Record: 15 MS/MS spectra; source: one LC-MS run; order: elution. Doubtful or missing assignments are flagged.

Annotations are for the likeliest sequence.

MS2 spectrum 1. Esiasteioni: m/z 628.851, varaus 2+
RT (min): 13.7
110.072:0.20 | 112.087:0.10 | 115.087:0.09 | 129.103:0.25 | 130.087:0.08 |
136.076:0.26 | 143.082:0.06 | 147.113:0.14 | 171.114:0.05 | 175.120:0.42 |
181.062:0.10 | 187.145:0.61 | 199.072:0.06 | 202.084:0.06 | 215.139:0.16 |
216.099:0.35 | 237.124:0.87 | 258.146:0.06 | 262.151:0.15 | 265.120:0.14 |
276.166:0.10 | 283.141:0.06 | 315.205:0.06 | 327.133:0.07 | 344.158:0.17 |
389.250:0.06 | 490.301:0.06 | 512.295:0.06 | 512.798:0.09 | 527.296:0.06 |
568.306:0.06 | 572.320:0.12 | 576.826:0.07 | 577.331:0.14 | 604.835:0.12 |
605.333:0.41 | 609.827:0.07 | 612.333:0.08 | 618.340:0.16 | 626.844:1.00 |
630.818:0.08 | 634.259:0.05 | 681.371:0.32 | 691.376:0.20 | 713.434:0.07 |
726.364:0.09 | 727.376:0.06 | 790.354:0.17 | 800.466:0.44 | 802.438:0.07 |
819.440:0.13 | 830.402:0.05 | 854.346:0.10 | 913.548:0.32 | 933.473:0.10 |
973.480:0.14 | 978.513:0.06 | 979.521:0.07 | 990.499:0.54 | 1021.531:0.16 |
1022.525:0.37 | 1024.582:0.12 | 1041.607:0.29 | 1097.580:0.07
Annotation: 112.087: imm. R-NH3, 129.103: y1-H2O, 130.087: y1-NH3, 147.113: y1, 199.072: b2-NH3, 216.099: b2, 258.146: y2-H2O, 327.133: b3-NH3, 344.158: b3, 512.798: y9-NH3²⁺, 576.826: y10-NH3²⁺, 713.434: y6, 800.466: y7, 913.548: y8, 1024.582: y9-NH3, 1041.607: y9
Possible peptides:
- SQQISARPIEK (almost certain, 99%)
Formula: C53H93N17O18 | Intensity explained: 24% | Backbone bonds with an ion: 5 of 10 | Precursor neutral mass: 1255.687 Da

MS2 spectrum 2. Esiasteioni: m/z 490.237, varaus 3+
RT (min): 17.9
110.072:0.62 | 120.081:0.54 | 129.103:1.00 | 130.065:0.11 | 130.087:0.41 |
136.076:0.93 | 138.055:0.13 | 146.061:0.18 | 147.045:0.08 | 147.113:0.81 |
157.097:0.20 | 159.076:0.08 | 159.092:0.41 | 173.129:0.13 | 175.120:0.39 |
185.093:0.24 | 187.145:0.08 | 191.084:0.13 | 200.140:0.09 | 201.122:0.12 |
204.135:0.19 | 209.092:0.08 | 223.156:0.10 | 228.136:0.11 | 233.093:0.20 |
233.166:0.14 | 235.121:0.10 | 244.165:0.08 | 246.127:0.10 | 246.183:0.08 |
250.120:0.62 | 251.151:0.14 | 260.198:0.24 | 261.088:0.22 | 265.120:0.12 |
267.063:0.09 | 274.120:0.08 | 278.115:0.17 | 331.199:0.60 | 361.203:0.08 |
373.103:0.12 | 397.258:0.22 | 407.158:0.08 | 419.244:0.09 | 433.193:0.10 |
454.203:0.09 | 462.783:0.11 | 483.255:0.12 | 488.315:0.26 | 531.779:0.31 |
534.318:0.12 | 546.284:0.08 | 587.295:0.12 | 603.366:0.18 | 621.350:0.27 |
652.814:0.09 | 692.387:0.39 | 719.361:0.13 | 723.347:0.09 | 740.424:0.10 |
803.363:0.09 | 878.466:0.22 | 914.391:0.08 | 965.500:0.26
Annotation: 110.072: imm. H, 129.103: y1-H2O, 130.087: y1-NH3, 136.076: imm. Y, 147.113: y1, 157.097: int(PS-CO), 159.076: int(AS), 159.092: imm. W, 185.093: int(PS), 223.156: int(HI-CO), 246.127: int(SW-CO), 250.120: a2, 251.151: int(HI), 260.198: y2, 261.088: b2-NH3, 274.120: int(SW), 278.115: b2, 397.258: y3, 407.158: b3, 433.193: int(ASHH), 483.255: y8²⁺, 531.779: y9²⁺, 534.318: y4, 587.295: y10-H2O²⁺, 621.350: y5, 692.387: y6, 878.466: y7, 965.500: y8
Possible peptides:
- NYEPSWASHHIK (almost certain, 99%)
Formula: C67H93N19O19 | Intensity explained: 61% | Backbone bonds with an ion: 10 of 11 | Precursor neutral mass: 1467.689 Da

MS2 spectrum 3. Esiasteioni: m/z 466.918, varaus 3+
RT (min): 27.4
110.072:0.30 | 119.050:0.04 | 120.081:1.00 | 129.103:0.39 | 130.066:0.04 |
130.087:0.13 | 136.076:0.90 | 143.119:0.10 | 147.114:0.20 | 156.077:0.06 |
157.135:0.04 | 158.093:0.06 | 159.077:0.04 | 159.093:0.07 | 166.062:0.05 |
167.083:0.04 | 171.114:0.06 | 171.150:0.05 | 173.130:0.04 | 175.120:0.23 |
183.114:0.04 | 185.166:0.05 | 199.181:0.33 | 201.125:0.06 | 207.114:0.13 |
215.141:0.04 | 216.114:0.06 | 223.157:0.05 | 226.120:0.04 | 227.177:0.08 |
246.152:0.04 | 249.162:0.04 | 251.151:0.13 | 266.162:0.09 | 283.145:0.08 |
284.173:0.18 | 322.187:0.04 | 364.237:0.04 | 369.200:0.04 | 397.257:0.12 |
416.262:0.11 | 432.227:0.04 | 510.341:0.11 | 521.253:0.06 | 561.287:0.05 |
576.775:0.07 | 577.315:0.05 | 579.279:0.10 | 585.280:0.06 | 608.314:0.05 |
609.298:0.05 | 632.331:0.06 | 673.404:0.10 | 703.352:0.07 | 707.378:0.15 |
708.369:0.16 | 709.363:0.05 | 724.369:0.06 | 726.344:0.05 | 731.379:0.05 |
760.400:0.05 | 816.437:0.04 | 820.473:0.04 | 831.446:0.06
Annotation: 110.072: imm. H, 120.081: imm. F, 129.103: y1-H2O, 130.087: y1-NH3, 136.076: imm. Y, 147.114: y1, 159.077: int(GT), 199.181: int(IL-CO), 223.157: int(LH-CO), 227.177: int(IL), 251.151: int(LH), 266.162: y2-H2O, 284.173: y2, 364.237: int(ILH), 397.257: y3, 432.227: b4-H2O, 510.341: y4, 579.279: b5, 673.404: y5, 726.344: b6, 820.473: y6
Possible peptides:
- KYGTEFYILHK (almost certain, 99%)
Formula: C68H99N15O17 | Intensity explained: 61% | Backbone bonds with an ion: 6 of 10 | Precursor neutral mass: 1397.732 Da

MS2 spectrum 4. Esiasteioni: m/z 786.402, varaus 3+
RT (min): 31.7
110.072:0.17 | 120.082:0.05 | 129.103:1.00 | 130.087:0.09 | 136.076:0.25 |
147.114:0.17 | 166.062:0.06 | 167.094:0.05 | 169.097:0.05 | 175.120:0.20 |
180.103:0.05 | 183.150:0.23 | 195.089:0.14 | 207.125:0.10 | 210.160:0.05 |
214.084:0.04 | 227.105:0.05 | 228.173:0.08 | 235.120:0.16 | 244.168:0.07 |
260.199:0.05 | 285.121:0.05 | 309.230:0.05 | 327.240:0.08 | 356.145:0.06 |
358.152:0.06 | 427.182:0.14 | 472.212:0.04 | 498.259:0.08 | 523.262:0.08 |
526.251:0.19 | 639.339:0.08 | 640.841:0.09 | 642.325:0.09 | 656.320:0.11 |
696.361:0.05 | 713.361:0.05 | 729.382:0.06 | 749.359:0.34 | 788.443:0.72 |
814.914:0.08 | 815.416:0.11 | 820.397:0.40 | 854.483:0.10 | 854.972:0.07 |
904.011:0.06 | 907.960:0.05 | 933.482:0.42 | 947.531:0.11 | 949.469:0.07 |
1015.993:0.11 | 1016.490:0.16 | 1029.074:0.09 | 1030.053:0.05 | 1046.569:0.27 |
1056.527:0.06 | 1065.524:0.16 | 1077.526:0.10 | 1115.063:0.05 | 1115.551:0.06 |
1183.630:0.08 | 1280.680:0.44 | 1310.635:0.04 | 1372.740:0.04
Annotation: 110.072: imm. H, 136.076: imm. Y, 169.097: int(AP), 175.120: y1, 207.125: int(PH-CO), 210.160: b2-H2O, 227.105: int(PE), 228.173: b2, 235.120: int(PH), 309.230: b3-H2O, 327.240: b3, 523.262: y4, 640.841: y11²⁺, 656.320: b12²⁺, 696.361: y12-NH3²⁺, 729.382: b7, 749.359: y6, 814.914: y14²⁺, 815.416: y14²⁺+i, 820.397: y7, 907.960: y16²⁺, 933.482: y8, 949.469: b9, 1015.993: y18²⁺, 1016.490: y18²⁺+i, 1046.569: y9, 1056.527: y19-H2O²⁺, 1065.524: y19²⁺, 1077.526: b10, 1115.063: y20²⁺, 1183.630: y10, 1280.680: y11
Possible peptides:
- KVVSEADGYQPHLIAPEQGYR (almost certain, 99%)
Formula: C105H161N29O33 | Intensity explained: 52% | Backbone bonds with an ion: 14 of 20 | Precursor neutral mass: 2356.184 Da

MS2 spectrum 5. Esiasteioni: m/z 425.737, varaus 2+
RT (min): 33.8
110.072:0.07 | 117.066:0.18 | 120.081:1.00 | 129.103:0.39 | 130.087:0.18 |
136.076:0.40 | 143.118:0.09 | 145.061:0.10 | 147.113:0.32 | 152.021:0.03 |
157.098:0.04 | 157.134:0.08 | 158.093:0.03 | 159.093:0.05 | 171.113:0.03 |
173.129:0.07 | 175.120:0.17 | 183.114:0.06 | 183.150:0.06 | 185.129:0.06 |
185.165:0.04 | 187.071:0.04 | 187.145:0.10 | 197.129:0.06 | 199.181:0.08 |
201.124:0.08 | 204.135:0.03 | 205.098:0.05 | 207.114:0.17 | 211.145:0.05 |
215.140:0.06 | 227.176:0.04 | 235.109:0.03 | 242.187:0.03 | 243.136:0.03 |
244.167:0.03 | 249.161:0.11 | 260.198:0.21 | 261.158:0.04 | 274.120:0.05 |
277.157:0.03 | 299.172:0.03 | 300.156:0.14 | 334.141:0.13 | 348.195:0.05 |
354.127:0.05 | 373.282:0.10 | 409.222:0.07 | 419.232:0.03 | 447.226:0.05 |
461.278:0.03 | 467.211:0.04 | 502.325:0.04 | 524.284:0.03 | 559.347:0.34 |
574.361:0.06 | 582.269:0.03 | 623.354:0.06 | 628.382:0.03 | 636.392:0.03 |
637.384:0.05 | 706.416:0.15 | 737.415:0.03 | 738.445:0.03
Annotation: 117.066: a2, 120.081: imm. F, 129.103: y1-H2O, 130.087: y1-NH3, 145.061: b2, 147.113: y1, 187.071: int(GE), 199.181: int(IL-CO), 205.098: int(FG), 207.114: int(SF-CO), 215.140: int(EI-CO), 227.176: int(IL), 235.109: int(SF), 242.187: y2-H2O, 243.136: int(EI), 260.198: y2, 274.120: b3-H2O, 300.156: int(GEI), 334.141: int(FGE), 373.282: y3, 447.226: int(FGEI), 502.325: y4, 559.347: y5, 706.416: y6
Possible peptides:
- GSFGEILK (highly likely, 90%)
- GSFGEIIK (less likely, 10%)
Leucine and isoleucine cannot be told apart here.
Formula: C39H63N9O12 | Intensity explained: 61% | Backbone bonds with an ion: 6 of 7 | Precursor neutral mass: 849.459 Da

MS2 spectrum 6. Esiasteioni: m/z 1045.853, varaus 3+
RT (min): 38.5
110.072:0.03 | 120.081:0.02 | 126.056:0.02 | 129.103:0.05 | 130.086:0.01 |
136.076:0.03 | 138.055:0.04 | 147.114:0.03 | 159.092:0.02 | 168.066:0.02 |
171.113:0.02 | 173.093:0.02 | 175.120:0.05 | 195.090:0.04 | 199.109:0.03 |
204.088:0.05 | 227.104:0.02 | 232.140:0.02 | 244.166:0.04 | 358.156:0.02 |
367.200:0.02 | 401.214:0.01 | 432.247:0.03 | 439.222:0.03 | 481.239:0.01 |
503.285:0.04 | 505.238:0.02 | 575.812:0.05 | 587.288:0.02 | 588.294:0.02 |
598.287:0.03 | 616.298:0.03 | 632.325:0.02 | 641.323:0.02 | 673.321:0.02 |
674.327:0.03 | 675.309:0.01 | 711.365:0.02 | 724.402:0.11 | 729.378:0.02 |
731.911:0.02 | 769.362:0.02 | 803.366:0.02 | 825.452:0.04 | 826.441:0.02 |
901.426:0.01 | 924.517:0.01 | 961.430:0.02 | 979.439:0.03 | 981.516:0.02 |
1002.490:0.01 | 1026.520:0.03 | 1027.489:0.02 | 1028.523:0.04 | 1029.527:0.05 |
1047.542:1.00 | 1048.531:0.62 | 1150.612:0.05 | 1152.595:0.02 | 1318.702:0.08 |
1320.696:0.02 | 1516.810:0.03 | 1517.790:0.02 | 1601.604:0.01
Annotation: 129.103: y1-H2O, 130.086: y1-NH3, 147.114: y1, 173.093: b2, 244.166: y2, 575.812: y11²⁺, 724.402: y7, 825.452: y8, 924.517: y9, 961.430: b11-H2O, 979.439: b11, 1150.612: y11, 1318.702: y13, 1516.810: y15
Possible peptides:
- TASSSGTTSAQPSVTAANPTPAPEVTPPSQAPK (highly likely, 90%)
Formula: C132H215N37O51 | Intensity explained: 17% | Backbone bonds with an ion: 10 of 32 | Precursor neutral mass: 3134.537 Da

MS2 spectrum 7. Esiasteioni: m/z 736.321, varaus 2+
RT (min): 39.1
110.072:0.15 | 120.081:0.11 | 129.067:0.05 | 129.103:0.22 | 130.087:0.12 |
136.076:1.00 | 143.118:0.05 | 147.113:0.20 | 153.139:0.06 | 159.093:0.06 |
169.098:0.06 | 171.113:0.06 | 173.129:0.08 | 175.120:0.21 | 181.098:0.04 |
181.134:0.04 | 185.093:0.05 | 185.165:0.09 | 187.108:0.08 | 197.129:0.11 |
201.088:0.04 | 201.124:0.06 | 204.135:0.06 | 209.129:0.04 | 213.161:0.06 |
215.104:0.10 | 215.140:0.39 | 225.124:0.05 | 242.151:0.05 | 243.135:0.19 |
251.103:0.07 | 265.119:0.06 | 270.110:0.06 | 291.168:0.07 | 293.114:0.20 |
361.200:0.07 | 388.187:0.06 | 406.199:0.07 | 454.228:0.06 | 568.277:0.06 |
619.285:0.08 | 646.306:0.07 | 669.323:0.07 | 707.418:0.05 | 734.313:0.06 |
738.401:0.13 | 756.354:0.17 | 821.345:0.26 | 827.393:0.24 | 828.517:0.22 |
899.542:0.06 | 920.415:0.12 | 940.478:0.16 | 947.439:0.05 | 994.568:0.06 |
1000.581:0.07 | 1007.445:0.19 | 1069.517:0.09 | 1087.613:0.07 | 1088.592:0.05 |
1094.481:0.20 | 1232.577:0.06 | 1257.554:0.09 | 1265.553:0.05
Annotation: 136.076: imm. Y, 159.093: imm. W, 175.120: y1, 187.108: a2, 215.104: b2, 361.200: y2, 619.285: y4, 734.313: y5, 821.345: y6, 920.415: y7, 1007.445: y8, 1094.481: y9, 1257.554: y10
Possible peptides:
- VDYSSVSDEEWR (almost certain, 99%)
Formula: C63H90N16O25 | Intensity explained: 35% | Backbone bonds with an ion: 9 of 11 | Precursor neutral mass: 1470.627 Da

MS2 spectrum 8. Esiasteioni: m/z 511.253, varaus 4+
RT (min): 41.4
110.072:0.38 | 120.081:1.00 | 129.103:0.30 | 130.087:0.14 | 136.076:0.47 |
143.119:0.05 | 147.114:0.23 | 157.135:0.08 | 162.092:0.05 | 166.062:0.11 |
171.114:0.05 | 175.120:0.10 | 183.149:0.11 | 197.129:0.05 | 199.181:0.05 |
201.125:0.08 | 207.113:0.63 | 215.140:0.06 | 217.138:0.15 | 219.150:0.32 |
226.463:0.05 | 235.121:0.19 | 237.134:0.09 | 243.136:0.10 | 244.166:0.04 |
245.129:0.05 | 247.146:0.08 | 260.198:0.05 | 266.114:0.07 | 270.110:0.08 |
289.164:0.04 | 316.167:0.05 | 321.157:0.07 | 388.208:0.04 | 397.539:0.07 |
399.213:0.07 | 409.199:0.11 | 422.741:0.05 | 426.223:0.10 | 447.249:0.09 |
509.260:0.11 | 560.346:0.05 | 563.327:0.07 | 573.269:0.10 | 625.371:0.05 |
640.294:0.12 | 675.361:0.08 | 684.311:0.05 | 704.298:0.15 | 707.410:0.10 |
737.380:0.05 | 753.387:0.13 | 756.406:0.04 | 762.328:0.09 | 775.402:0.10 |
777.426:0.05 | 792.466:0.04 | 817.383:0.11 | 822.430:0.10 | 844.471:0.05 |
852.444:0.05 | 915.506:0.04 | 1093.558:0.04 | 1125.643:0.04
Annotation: 110.072: imm. H, 120.081: imm. F, 175.120: y1, 219.150: a2, 247.146: b2, 289.164: y2, 409.199: y6²⁺, 426.223: y3, 509.260: y4-CH4SO, 704.298: y5, 737.380: b7-H2O, 753.387: y6-CH4SO, 817.383: y6
Possible peptides:
- FVVHNASELEVLMM[Oxidation]HNR (more likely than not, 75%)
- FVVHNASELEVLM[Oxidation]MHNR (less likely, 15%)
The peaks do not settle the modification site.
Precursor neutral mass: 2040.983 Da

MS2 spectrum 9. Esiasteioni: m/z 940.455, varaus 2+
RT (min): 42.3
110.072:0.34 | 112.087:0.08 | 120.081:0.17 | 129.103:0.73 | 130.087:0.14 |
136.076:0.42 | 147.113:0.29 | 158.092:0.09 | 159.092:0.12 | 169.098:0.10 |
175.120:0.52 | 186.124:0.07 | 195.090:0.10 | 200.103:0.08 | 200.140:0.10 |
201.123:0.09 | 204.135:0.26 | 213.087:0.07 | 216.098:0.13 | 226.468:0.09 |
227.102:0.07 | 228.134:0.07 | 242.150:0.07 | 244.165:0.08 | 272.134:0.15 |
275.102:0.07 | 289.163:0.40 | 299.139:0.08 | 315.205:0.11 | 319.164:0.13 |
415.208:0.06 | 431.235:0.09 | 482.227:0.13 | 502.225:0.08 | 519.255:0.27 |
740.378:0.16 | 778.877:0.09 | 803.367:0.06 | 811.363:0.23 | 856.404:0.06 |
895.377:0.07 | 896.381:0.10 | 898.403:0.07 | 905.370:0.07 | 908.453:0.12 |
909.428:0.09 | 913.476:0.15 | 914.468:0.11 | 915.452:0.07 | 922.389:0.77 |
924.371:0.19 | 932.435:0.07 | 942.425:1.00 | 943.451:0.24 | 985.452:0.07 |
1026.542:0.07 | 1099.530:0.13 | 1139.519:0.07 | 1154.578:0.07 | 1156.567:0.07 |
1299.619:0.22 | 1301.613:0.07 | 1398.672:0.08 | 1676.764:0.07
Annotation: 112.087: imm. R-NH3, 129.103: y1-H2O, 130.087: y1-NH3, 136.076: imm. Y, 147.113: y1, 186.124: y2-H2O, 204.135: y2, 216.098: b2, 319.164: y3, 482.227: y4, 915.452: a8, 943.451: b8, 1299.619: b11, 1676.764: b14
Possible peptides:
- TNVEDRLDQLDVYDGK (highly likely, 90%)
Formula: C79H126N22O31 | Intensity explained: 29% | Backbone bonds with an ion: 7 of 15 | Precursor neutral mass: 1878.895 Da

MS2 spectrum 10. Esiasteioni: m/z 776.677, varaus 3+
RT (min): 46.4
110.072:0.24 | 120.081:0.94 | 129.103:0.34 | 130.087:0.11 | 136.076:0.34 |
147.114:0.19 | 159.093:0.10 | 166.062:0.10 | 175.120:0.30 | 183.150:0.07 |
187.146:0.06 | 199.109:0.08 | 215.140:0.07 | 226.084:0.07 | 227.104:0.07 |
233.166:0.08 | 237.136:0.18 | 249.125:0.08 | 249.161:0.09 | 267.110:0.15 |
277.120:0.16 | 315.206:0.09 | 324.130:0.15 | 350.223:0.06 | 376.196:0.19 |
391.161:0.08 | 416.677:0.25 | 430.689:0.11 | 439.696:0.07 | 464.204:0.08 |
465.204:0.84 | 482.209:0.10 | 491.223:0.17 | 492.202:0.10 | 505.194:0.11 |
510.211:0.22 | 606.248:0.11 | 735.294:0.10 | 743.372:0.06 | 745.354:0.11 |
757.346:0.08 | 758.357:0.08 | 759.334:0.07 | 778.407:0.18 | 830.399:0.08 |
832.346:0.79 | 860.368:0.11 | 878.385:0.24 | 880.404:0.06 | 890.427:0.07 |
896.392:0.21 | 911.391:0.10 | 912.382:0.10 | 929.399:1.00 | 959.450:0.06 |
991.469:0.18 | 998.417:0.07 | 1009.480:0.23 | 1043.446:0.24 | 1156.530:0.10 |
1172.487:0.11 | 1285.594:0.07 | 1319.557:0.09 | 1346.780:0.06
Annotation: 110.072: imm. H, 120.081: imm. F, 159.093: imm. W, 175.120: y1, 267.110: b2, 324.130: b3, 439.696: b8-H2O²⁺, 492.202: y4, 510.211: b4, 878.385: b8-H2O, 896.392: b8, 912.382: y8-H2O, 991.469: b9-H2O, 1009.480: b9, 1172.487: y10, 1319.557: y11
Possible peptides:
- EHGWPTSTIFQNPPEDDSDR (highly likely, 90%)
Formula: C100H142N28O37 | Intensity explained: 31% | Backbone bonds with an ion: 8 of 19 | Precursor neutral mass: 2327.009 Da

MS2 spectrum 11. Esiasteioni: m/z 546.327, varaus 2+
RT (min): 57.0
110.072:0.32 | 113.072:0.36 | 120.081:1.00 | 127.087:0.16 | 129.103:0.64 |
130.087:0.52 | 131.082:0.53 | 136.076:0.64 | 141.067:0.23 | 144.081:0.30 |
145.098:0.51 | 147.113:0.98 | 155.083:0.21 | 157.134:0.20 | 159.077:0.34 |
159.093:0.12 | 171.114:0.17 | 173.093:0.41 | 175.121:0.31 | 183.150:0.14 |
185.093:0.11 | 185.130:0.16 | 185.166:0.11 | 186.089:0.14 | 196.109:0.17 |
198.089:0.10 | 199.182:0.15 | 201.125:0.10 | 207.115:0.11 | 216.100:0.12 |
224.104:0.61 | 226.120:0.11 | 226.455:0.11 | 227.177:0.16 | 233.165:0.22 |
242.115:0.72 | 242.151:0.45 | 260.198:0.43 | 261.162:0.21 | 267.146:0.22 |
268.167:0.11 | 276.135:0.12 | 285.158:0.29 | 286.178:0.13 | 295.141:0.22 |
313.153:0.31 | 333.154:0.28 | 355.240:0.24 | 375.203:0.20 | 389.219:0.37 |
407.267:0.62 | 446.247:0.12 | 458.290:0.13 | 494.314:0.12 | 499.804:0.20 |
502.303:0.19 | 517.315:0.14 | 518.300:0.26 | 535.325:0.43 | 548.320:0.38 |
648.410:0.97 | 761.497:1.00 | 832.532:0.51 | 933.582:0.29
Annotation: 120.081: imm. F, 129.103: y1-H2O, 130.087: y1-NH3, 131.082: a2, 141.067: b2-H2O, 145.098: int(TA-CO), 147.113: y1, 155.083: int(TA-H2O), 157.134: int(AL-CO), 159.077: b2, 173.093: int(TA), 185.130: int(AL), 199.182: int(LL-CO), 227.177: int(LL), 233.165: int(FL-CO), 242.115: b3-H2O, 242.151: int(LQ), 260.198: y2, 261.162: int(FL), 268.167: int(TAL-H2O), 276.135: int(QF), 286.178: int(TAL), 313.153: b4-H2O, 389.219: int(LQF), 407.267: y3, 458.290: y8-H2O²⁺, 502.303: int(LLQF), 517.315: y4-H2O, 518.300: y4-NH3, 535.325: y4, 648.410: y5, 761.497: y6, 832.532: y7, 933.582: y8
Possible peptides:
- GTTALLQFLK (almost certain, 99%)
Formula: C51H86N12O14 | Intensity explained: 68% | Backbone bonds with an ion: 8 of 9 | Precursor neutral mass: 1090.639 Da

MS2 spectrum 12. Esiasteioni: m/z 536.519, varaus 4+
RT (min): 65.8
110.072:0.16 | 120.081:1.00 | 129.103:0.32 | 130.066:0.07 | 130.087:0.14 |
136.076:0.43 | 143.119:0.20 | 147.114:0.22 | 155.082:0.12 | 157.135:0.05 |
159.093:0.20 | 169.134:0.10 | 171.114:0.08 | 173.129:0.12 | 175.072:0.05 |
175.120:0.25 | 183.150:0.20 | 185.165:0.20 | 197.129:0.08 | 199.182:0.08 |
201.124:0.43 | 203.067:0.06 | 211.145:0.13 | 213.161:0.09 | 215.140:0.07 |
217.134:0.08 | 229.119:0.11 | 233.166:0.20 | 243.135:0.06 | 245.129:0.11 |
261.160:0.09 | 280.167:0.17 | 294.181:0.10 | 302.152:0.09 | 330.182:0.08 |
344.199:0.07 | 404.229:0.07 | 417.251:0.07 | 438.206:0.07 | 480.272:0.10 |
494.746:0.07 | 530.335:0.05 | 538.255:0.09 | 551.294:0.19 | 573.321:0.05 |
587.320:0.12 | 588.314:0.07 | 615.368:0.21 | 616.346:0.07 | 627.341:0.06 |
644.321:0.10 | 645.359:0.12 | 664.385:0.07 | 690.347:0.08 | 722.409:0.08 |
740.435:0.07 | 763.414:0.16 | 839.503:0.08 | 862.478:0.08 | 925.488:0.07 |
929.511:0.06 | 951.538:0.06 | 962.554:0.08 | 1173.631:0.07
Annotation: 110.072: imm. H, 120.081: imm. F, 159.093: imm. W, 175.120: y1, 201.124: a2, 229.119: b2, 417.251: y3, 530.335: y4, 925.488: y7
Possible peptides:
- DIDSVFQNWLEEHINKR (highly likely, 90%)
Formula: C95H143N27O30 | Intensity explained: 28% | Backbone bonds with an ion: 5 of 16 | Precursor neutral mass: 2142.047 Da

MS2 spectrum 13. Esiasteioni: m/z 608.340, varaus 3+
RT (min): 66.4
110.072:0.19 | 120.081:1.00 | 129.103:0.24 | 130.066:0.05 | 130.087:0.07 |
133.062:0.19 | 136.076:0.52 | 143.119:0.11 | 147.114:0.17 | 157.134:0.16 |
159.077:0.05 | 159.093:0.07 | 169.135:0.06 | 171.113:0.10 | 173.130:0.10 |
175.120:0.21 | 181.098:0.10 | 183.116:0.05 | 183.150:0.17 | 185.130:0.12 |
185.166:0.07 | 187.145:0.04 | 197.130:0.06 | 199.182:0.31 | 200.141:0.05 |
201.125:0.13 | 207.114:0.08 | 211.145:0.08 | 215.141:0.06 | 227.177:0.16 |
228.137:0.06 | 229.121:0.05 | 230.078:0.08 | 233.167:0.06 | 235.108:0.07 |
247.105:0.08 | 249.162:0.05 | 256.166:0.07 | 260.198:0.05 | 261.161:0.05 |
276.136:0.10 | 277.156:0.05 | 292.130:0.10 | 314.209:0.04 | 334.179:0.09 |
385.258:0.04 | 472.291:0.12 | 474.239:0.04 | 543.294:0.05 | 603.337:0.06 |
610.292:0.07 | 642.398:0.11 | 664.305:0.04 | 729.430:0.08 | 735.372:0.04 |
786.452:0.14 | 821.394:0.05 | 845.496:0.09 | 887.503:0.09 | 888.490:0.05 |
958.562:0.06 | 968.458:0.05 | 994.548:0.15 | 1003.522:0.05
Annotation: 120.081: imm. F, 136.076: imm. Y, 175.120: y1, 228.137: y4-NH3²⁺, 292.130: b2, 314.209: int(TVL), 385.258: y3, 472.291: y4, 474.239: b4-H2O, 642.398: y6, 729.430: y7, 786.452: y8, 887.503: y9
Possible peptides:
- YQTVLIFATGSGISPIR (almost certain, 99%)
Formula: C84H135N21O24 | Intensity explained: 36% | Backbone bonds with an ion: 8 of 16 | Precursor neutral mass: 1821.998 Da

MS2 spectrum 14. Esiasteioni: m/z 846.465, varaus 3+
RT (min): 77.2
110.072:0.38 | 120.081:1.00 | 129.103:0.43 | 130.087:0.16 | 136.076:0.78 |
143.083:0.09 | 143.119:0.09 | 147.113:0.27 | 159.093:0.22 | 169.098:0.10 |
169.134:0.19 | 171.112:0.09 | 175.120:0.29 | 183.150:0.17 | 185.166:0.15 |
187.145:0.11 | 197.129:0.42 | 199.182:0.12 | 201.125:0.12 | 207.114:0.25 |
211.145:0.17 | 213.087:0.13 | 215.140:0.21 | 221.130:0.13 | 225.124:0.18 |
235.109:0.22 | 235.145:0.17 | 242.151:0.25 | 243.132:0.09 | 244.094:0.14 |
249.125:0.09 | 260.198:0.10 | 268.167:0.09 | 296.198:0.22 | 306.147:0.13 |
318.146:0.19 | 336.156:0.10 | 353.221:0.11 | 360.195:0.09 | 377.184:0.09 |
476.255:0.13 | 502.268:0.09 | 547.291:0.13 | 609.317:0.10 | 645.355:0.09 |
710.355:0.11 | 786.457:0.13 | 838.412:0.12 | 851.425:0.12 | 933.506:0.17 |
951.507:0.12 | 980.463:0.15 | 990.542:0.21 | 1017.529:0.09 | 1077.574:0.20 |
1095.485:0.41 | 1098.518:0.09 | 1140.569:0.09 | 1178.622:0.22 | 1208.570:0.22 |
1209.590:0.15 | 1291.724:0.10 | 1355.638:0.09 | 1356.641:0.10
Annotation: 120.081: imm. F, 129.103: y1-H2O, 130.087: y1-NH3, 136.076: imm. Y, 143.083: b2, 147.113: y1, 187.145: y3²⁺, 242.151: b3, 260.198: y2, 268.167: int(GIP), 296.198: int(PVV), 306.147: int(YAA), 377.184: int(AAYA), 476.255: b5, 547.291: b6, 710.355: b7, 786.457: y7, 838.412: b9, 951.507: b10, 990.542: y9, 1077.574: y10, 1178.622: y11
Possible peptides:
- AAVYAAYAGIPVVITSGFANNNIIK (almost certain, 99%)
Formula: C118H185N29O33 | Intensity explained: 43% | Backbone bonds with an ion: 14 of 24 | Precursor neutral mass: 2536.373 Da

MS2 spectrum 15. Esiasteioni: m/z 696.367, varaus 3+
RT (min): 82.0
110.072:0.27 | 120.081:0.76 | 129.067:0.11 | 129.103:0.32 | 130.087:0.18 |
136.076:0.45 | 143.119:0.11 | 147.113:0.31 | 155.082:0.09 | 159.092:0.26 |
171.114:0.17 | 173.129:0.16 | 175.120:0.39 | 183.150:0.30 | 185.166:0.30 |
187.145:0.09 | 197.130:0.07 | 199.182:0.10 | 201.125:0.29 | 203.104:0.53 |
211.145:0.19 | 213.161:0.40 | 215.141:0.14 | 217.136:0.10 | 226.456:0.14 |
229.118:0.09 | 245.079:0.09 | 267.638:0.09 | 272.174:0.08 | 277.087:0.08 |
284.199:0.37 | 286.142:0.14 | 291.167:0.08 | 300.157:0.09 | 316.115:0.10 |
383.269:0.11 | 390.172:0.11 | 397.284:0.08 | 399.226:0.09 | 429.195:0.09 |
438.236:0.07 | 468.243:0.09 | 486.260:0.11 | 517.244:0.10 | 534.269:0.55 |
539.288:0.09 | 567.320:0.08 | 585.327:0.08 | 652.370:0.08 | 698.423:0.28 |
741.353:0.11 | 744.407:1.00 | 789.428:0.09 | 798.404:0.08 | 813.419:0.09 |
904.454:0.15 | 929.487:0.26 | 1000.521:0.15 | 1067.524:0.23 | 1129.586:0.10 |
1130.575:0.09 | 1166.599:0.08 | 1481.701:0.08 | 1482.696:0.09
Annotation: 120.081: imm. F, 173.129: a2, 175.120: y1, 201.125: b2, 267.638: y4²⁺, 286.142: int(LGD), 390.172: int(LM[Oxidation]E), 399.226: int(LGDI), 468.243: b5-H2O, 486.260: b5, 517.244: y4-NH3, 534.269: y4, 744.407: y6, 929.487: y8, 1000.521: y9
Possible peptides:
- ISLGDIVLM[Oxidation]EAGQPLPFDR (highly likely, 85%)
Formula: C93H151N23O29S | Intensity explained: 36% | Backbone bonds with an ion: 7 of 18 | Precursor neutral mass: 2086.079 Da

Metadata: Proteins were cut into peptides with trypsin. Dissociation method: HCD.